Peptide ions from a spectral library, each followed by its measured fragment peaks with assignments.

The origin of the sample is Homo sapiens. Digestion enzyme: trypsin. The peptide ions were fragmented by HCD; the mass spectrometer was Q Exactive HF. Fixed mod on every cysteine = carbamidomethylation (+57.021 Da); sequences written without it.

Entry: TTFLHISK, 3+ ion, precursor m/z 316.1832
(120.081,9590) (imm(F)), (122.081,640), (123.081,2686), (129.102,4470) (y1-H2O), (130.086,6421) (y1-NH3), (136.076,586), (141.103,742), (143.118,580),
(147.113,3025) (y1), (156.077,717), (157.097,1597), (160.043,1464), (166.061,906), (173.092,520), (173.130,839), (175.106,907) (a2),
(175.121,3894), (176.107,510), (178.053,693), (178.134,515), (183.023,540), (183.113,730), (186.092,532), (194.153,718),
(199.180,936), (201.123,6484), (203.122,588), (216.134,714) (y2-H2O), (218.149,620), (221.129,8027), (223.156,4753), (224.691,512),
(225.014,616), (229.118,559), (231.112,791), (233.165,2255), (234.122,715), (234.145,3140) (y2), (242.647,1589) (y4²⁺), (249.122,1129),
(251.122,527), (251.150,10000), (255.171,1703), (271.176,579), (280.068,539), (288.203,2410), (290.160,657), (298.078,4539),
(299.188,839) (y5²⁺), (338.182,896) (int(HIS)), (347.230,2954) (y3), (364.234,3093) (int(LHI)), (372.723,867) (y6²⁺), (380.208,506), (398.218,2136) (int(FLH)), (401.287,5195),
(451.268,571) (int(LHIS)), (460.250,555), (476.279,592), (484.288,3828) (y4), (511.300,499) (int(FLHI)), (516.310,747), (597.375,2800) (y5), (598.367,851)
Probability: 99%

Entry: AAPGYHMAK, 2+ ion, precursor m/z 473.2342
(126.055,1647), (127.087,2925), (129.066,992), (129.102,8203) (y1-H2O), (130.087,5337) (y1-NH3), (136.076,5840) (imm(Y)), (140.070,2776), (143.082,2147) (b2),
(143.118,1141), (145.097,7666), (147.113,8076) (y1), (154.050,1427), (155.082,5200), (158.093,1037), (167.082,1068), (171.077,1525),
(173.092,3782), (175.119,5977), (183.149,2278), (184.108,1863), (185.092,3826), (189.087,5127), (192.102,1038), (195.077,1685),
(212.103,1675), (213.087,1119), (217.082,3569), (218.150,1488) (y2), (226.119,2004) (int(APG)), (230.113,1089), (259.140,977), (262.937,1304),
(296.923,3059), (310.176,4988), (339.132,1066), (346.210,1039), (349.191,1654) (y3), (357.140,1348), (357.711,2217), (358.151,1921) (int(GYH)),
(402.197,10000) (y7²⁺), (421.209,2089), (427.209,1573), (433.242,2192), (455.201,2444) (int(PGYH)), (486.256,1329), (504.280,5166), (510.247,1249),
(542.331,1467), (586.245,1871) (int(PGYHM)), (616.237,1506), (617.349,1967), (627.284,1868), (629.363,1632), (649.310,1678) (y5), (657.282,1731) (int(PGYHMA)),
(679.328,1025), (706.336,5698) (y6), (714.314,2109), (730.412,4646), (759.343,1005), (771.436,3247), (803.388,3745) (y7), (831.427,1580)
Probability: 99%